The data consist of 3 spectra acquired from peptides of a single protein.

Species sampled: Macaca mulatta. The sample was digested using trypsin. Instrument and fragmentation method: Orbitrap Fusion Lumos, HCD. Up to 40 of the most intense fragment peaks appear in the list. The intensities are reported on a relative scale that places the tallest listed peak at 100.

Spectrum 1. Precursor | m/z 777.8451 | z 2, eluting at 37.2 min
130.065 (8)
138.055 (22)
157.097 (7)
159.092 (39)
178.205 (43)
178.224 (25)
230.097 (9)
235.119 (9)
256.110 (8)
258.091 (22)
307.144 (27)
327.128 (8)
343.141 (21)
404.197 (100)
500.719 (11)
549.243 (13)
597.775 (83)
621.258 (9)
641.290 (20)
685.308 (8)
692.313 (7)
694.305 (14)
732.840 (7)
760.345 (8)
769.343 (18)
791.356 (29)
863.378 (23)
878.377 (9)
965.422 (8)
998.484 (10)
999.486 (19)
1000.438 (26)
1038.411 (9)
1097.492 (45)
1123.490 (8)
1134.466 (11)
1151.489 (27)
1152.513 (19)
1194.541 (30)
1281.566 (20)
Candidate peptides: {"WSSPPHC[+57.0215]EGLPC[+57.0215]K": "near certain"}
Interpreted peaks: 404.197 y3+, 597.775 y10++, 1097.492 y9+, 159.092 immonium W, 1194.541 y10+, 1151.489 b10+, 307.144 y2+, 1000.438 y8+, 863.378 y7+, 258.091 internal-PC[+57.0215], 343.141 b3-H2O+, 1281.566 y11+, 641.290 y11++, 769.343 precursor-NH3++, 549.243 y9++, 500.719 y8++, 230.097 internal-PC[+57.0215]-CO, 235.119 internal-PH, 1038.411 b9+, 256.110 b2-H2O+, 692.313 b6+

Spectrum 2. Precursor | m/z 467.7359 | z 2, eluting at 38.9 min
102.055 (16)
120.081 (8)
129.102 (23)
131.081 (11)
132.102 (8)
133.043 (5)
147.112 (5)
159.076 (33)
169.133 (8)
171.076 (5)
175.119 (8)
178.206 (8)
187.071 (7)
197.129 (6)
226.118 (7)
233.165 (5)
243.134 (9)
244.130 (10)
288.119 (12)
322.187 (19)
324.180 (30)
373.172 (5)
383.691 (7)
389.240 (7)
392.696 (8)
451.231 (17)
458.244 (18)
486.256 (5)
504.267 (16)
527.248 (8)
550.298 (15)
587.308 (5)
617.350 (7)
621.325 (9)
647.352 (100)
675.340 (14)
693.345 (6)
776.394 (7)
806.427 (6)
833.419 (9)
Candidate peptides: {"TGEPVEFR": "near certain"}
Interpreted peaks: 647.352 y5+, 159.076 b2+, 324.180 y5++, 322.187 y2+, 451.231 y3+, 102.055 immonium E, 550.298 y4+, 288.119 b3+, 131.081 a2+, 833.419 y7+, 175.119 y1+, 169.133 internal-PV-CO, 120.081 immonium F, 187.071 internal-GE, 776.394 y6+, 197.129 internal-PV

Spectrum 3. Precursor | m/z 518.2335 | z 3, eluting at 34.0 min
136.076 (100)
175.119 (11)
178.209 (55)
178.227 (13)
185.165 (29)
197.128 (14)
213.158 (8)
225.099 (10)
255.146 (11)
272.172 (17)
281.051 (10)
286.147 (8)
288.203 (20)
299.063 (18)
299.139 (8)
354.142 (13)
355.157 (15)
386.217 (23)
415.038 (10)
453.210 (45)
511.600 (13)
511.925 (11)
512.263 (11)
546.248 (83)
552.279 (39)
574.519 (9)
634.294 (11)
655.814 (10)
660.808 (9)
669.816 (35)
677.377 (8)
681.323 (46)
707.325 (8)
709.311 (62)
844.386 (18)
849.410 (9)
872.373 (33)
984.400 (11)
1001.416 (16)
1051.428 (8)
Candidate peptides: {"HSEVVEYYC[+57.0215]NPR": "near certain"}
Interpreted peaks: 136.076 immonium Y, 546.248 y4+, 709.311 y5+, 681.323 b6+, 453.210 b4+, 552.279 b5+, 872.373 y6+, 386.217 y3+, 844.386 b7+, 272.172 y2+, 1001.416 y7+, 355.157 y5++, 354.142 b3+, 984.400 y7-NH3+, 255.146 y2-NH3+, 175.119 y1+, 225.099 b2+

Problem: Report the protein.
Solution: Complement factor H (EGK_01830, G7MF07).

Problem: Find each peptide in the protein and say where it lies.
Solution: HSEVVEYYCNPR (624-635), WSSPPHCEGLPCK (864-876), TGEPVEFR (1135-1142).

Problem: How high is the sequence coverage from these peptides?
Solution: The coverage comes to 33 of 1173 residues, or 3%.